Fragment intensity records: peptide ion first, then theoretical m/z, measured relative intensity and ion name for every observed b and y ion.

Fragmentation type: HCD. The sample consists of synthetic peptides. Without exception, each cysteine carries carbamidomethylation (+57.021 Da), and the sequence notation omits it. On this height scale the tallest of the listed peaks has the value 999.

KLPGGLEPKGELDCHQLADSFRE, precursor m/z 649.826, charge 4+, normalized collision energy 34
148.060 160 y1
226.119 15 y3++
242.186 526 b2
304.162 60 y2
339.239 12 b3
451.230 55 y3
453.282 17 b5
483.238 22 y8++
538.262 616 y4
544.612 36 b15+++
551.767 215 y9++
566.366 23 b6
587.298 27 b16+++
602.281 42 y15+++
631.783 385 y10++
634.632 146 y16+++
653.289 248 y5
667.869 21 b13++
689.296 40 y11++
715.341 8 y18+++
716.025 9 b20+++
724.326 575 y6
734.348 53 y19+++
745.838 137 y12++
747.885 11 b14++
753.355 156 y20+++
785.706 999 y21+++
810.360 18 y13++
816.414 107 b15++
823.401 69 y22+++
837.410 557 y7
838.870 222 y14++
902.918 72 y15++
951.444 409 y16++
965.469 285 y8
1015.965 50 y17++
1101.018 14 y19++
1102.528 44 y9
1129.529 61 y20++
1262.558 11 y10

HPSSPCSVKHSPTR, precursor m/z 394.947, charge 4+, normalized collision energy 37
175.119 335 y1
187.113 153 y3++
230.629 18 y4++
235.119 999 b2
253.622 12 b5++
276.167 181 y2
299.159 254 y5++
322.151 97 b3
363.206 61 y6++
373.219 617 y3
390.201 13 y10+++
409.183 646 b4
412.741 23 y7++
456.257 70 y8++
460.251 818 y4
506.236 26 b5
536.272 85 y9++
584.798 116 y10++
597.310 905 y5
628.314 16 y11++
671.830 17 y12++
725.405 326 y6
824.474 80 y7
911.506 138 y8
1071.536 67 y9
1168.589 20 y10

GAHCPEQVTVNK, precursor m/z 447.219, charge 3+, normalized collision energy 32
129.066 142 b2
147.113 412 y1
261.156 852 y2
262.108 158 b5++
266.125 244 b3
326.629 148 b6++
360.224 267 y3
426.155 659 b4
461.272 999 y4
523.208 115 b5
560.340 618 y5
652.251 316 b6
688.399 155 y6
780.309 319 b7

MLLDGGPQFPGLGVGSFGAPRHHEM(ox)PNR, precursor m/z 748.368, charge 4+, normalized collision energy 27
175.119 73 y1
245.132 453 b2
358.216 81 b3
473.243 130 b4
517.913 33 y13+++
530.264 22 b5
533.250 26 y4
536.920 74 y14+++
569.943 61 y15+++
587.286 76 b6
588.950 128 y16+++
595.286 86 y9++
630.804 42 y10++
659.315 286 y11++
678.003 994 y19+++
727.025 232 y20+++
732.849 193 y12++
776.365 200 y13++
802.062 250 y22+++
804.876 999 y14++
812.397 281 b8
840.077 53 y24+++
854.410 195 y15++
878.419 122 y25+++
882.921 641 y16++
916.114 130 y26+++
939.463 93 y17++
959.466 220 b9
967.974 205 y18++
1016.500 955 y19++
1090.034 108 y20++
1113.540 97 b11
1283.645 68 b13

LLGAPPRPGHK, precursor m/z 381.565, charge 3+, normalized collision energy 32
147.113 260 y1
227.175 109 b2
284.172 28 y2
284.197 33 b3
346.204 77 y6++
394.730 999 y7++
430.248 55 y8++
438.246 105 y4
458.759 89 y9++
515.301 40 y10++
594.347 54 y5
691.400 766 y6
788.453 517 y7
916.511 99 y9